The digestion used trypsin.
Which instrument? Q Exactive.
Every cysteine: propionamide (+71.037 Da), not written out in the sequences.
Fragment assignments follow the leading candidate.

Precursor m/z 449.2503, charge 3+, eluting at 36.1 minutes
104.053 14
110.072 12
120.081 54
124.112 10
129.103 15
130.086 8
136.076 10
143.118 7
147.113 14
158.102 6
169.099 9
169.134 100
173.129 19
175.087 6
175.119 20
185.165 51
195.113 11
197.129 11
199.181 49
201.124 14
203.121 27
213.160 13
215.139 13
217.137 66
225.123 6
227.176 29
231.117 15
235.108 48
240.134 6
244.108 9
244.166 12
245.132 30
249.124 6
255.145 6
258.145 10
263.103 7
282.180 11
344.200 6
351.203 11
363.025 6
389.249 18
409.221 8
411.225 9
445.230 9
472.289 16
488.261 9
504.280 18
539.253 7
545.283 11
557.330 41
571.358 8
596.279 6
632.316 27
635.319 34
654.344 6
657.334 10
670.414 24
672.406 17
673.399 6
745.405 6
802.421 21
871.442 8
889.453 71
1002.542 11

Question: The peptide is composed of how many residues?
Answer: A total of 13 residues.

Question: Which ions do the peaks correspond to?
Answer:
- imm M, 104.053
- imm H, 110.072
- imm F, 120.081
- y1-H2O+, 129.103
- y1-NH3+, 130.086
- y1+, 147.113
- a2+, 217.137
- int(ISG-H2O), 240.134
- b2+, 245.132
- int(ISG), 258.145
- b3+, 344.200
- y3+, 351.203
- y9++, 445.230
- y4+, 488.261
- y5+, 545.283
- y6+, 632.316
- y7+, 745.405
- y8+, 802.421
- y9-H2O+, 871.442
- y9+, 889.453
- y10+, 1002.542

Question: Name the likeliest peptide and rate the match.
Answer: LMVISGLSGHGFK [near certain]

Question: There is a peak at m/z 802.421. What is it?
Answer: Assignment for m/z 802.421: y8+, i.e. the last 8 residues (GLSGHGFK), charge 1+.

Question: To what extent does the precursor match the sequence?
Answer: +5.0 ppm, based on a calculated m/z of 449.2481.

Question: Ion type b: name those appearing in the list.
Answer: b2 and b3.

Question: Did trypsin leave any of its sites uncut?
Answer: None present.